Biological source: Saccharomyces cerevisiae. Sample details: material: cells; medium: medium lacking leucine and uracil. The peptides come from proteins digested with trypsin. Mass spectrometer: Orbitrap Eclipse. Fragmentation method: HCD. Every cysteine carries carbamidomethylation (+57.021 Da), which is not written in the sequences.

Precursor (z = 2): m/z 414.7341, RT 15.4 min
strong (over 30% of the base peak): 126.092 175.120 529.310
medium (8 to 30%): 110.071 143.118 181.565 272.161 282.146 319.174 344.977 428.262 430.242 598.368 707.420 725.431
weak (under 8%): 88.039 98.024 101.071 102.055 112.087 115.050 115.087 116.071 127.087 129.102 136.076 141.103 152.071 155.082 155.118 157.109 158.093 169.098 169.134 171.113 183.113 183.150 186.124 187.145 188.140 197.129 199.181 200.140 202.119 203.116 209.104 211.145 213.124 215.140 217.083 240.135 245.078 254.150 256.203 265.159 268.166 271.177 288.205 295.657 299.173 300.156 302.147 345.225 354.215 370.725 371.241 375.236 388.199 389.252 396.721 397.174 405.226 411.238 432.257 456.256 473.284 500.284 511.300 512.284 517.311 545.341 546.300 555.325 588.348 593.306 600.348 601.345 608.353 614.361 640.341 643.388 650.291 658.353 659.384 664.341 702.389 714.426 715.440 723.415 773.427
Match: K[Acetyl]EPLGSR [0.98]
Modified residues: acetylation on K1
Calculated monoisotopic mass: 827.4501 Da
Intensity explained: 47%
Protein match: Leucine aminopeptidase 2 (LAP2, Q10740)
Species: Saccharomyces cerevisiae
Order not shown by the fragments: G5-S6
Peak labels: 175.12 is y1+, 319.17 is y3+, 432.26 is y4+, 529.31 is y5+, 265.16 is y5++, 658.35 is y6+, 300.16 is b2+, 157.11 is y1-H2O+, 158.09 is y1-NH3+, 302.15 is y3-NH3+, 511.30 is y5-H2O+, 512.28 is y5-NH3+, 640.34 is y6-H2O+, 282.15 is b2-H2O+, 143.12 is a1+, 272.16 is a2+, 268.17 is internal PLG, 102.06 is immonium E, 112.09 is immonium R-NH3, 126.09 is immonium K(ac)-NH3